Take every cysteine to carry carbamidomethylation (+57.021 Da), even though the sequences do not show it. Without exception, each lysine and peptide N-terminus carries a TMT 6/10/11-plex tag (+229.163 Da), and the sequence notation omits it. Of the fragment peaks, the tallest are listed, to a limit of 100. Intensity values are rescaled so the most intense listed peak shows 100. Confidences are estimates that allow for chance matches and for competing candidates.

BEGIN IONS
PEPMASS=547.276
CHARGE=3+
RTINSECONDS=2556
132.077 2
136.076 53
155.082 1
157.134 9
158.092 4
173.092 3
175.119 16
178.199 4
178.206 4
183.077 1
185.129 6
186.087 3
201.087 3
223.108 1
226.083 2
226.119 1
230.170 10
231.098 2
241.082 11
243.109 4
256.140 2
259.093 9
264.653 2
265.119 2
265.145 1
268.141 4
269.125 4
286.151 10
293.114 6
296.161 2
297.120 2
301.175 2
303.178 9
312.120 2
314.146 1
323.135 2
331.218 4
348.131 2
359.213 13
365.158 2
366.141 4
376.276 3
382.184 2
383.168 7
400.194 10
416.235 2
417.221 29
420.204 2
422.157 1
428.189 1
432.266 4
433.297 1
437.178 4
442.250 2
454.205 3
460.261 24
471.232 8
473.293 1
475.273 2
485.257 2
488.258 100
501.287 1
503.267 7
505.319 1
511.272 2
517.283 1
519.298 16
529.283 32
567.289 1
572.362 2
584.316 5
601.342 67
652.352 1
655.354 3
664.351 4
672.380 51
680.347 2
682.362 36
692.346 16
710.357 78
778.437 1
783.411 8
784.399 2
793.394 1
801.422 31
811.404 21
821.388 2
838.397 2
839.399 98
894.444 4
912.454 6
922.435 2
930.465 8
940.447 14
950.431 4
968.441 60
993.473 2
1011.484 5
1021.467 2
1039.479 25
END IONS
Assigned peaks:
m/z 175.12: y1 +R
m/z 303.18: y2 +Q
m/z 417.22: y3 +N
m/z 488.26: y4 +A
m/z 601.34: y5 +L
m/z 301.18: y5++
m/z 672.38: y6 +A
m/z 801.42: y7 +E
m/z 930.47: y8 +E
m/z 359.21: b1 +E
m/z 460.26: b2 +T
m/z 710.36: b4 +SY
m/z 839.40: b5 +E
m/z 968.44: b6 +E
m/z 1039.48: b7 +A
m/z 158.09: y1-NH3
m/z 286.15: y2-NH3
m/z 400.19: y3-NH3
m/z 471.23: y4-NH3
m/z 584.32: y5-NH3
m/z 655.35: y6-NH3
m/z 783.41: y7-H2O
m/z 784.40: y7-NH3
m/z 912.45: y8-H2O
m/z 442.25: b2-H2O
m/z 529.28: b3-H2O
m/z 692.35: b4-H2O
m/z 821.39: b5-H2O
m/z 950.43: b6-H2O
m/z 1021.47: b7-H2O
m/z 331.22: a1
m/z 432.27: a2
m/z 519.30: a3
m/z 682.36: a4
m/z 811.40: a5
m/z 940.45: a6
m/z 1011.48: a7
m/z 157.13: AL-CO internal
m/z 173.09: EA-CO internal
m/z 183.08: EA-H2O internal
m/z 185.13: AL internal
m/z 186.09: AN internal
m/z 201.09: EA internal
m/z 231.10: EE-CO internal
m/z 241.08: EE-H2O internal
m/z 243.11: NQ internal
m/z 259.09: EE internal
m/z 265.12: YE-CO internal
m/z 293.11: YE internal
m/z 314.15: ANQ internal
m/z 422.16: YEE internal
m/z 136.08: immonium Y
m/z 230.17: cleaved tag
Leading candidate: ETSYEEALANQR
Posterior probability: 0.99
Could also be: none
Molecular formula: C66[13C]4H111N18[15N]O26
Calculated mass: 1638.8052 Da
Matched intensity: 90%
Protein match: Ribosome-binding protein 1 (Rrbp1, Q99PL5)
Position in protein: 35-46
Protein's organism: Mus musculus
Measured neutral mass: 1638.806 Da
Order taken from the database: S3-Y4

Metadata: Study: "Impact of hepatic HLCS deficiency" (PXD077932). Sample from Mus musculus. Recorded for this sample: run type: fraction series; material: liver; genotype: Hlcs floxed; time: 24 h fasted; tmt mix: eGFP-injected control and iCre-injected Hlcs liver knockout; fraction: 4. Cleavage enzyme: trypsin. Peptides were fragmented with HCD and the spectra were recorded on Orbitrap Fusion Lumos.